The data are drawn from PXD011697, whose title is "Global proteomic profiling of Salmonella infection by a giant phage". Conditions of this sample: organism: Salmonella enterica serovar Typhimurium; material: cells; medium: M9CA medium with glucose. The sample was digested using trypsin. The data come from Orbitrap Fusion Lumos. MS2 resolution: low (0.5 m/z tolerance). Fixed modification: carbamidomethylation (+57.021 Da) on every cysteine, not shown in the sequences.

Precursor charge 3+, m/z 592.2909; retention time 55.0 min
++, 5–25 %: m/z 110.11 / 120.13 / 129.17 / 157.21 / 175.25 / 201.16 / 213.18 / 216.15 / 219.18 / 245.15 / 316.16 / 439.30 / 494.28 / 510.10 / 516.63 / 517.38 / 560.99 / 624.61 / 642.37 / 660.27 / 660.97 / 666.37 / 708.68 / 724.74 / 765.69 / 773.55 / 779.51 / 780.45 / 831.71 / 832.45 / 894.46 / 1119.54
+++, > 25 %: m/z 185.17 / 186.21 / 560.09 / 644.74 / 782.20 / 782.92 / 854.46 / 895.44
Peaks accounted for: a2 185.17; y13^2+ 782.20; y9^2+ 560.09; imm H 110.11; b2 213.18; y8^2+ 516.63; y1 175.25; y7 894.46; y1-H2O 157.21; y12^2+ 724.74; y10^2+ 624.61; y3 439.30; y6 779.51; y5 666.37; y14^2+ 831.71
Top hit: LVDEAESHDLNLTYR
Conf.: secure
Close rivals: none in contention
Mods: none; Formula: C76H119N21O28; Monoisotopic mass: 1773.8533 Da; Explained intensity: 42%; Order not fixed by the main ion series: E4-A5, N11-L12, T13-Y14